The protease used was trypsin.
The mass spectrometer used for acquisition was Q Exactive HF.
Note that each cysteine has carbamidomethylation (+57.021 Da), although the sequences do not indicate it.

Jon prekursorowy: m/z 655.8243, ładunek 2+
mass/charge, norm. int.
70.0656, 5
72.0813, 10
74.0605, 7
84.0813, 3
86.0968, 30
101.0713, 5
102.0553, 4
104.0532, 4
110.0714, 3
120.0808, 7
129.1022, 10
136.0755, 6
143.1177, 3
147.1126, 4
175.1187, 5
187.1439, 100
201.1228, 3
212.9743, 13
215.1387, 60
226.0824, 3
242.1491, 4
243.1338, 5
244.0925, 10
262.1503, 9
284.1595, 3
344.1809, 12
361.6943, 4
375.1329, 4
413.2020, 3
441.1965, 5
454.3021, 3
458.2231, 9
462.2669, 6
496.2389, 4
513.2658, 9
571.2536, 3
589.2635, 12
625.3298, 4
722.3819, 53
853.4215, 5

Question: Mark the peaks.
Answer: {"y1": 175.1187, "y2": 262.1503, "y4": 462.2669, "y5": 625.3298, "y6": 722.3819, "y6++": 361.6943, "y7": 853.4215, "b2": 215.1387, "b3": 344.1809, "b4": 458.2231, "b5": 589.2635, "b4-NH3": 441.1965, "b5-H2O": 571.2536, "a1": 74.0605, "a2": 187.1439, "internal SL": 201.1228, "internal EN-H2O": 226.0824, "internal LE": 243.1338, "internal EN": 244.0925, "internal ENM": 375.1329, "imm P": 70.0656, "imm L/I": 86.0968, "imm E": 102.0553, "imm M": 104.0532, "imm Y": 136.0755}

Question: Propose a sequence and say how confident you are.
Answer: TLENMPYSLSR [high]

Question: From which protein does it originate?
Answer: Calcineurin-like phosphoesterase domain-containing protein (CNAG_04782, J9VXV9), residues 455 to 465.